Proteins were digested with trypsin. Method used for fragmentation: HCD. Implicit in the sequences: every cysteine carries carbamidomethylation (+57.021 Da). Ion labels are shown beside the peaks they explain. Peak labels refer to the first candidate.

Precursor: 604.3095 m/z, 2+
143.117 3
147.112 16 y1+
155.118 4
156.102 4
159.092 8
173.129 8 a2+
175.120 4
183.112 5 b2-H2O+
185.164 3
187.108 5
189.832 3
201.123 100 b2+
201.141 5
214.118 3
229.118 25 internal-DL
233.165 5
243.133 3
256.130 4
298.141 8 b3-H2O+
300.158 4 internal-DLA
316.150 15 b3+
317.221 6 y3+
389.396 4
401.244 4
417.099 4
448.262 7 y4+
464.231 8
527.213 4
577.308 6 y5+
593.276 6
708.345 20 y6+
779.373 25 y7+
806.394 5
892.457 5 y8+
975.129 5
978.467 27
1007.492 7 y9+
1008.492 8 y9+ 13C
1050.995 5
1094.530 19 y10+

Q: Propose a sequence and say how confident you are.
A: LSDLAMEMGLK
How sure: near certain, 99%
Close rivals: none

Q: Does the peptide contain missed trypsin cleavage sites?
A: The peptide contains none.

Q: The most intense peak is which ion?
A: That's b2+ at m/z 201.123, in other words the first 2 residues (LS), charge 1+.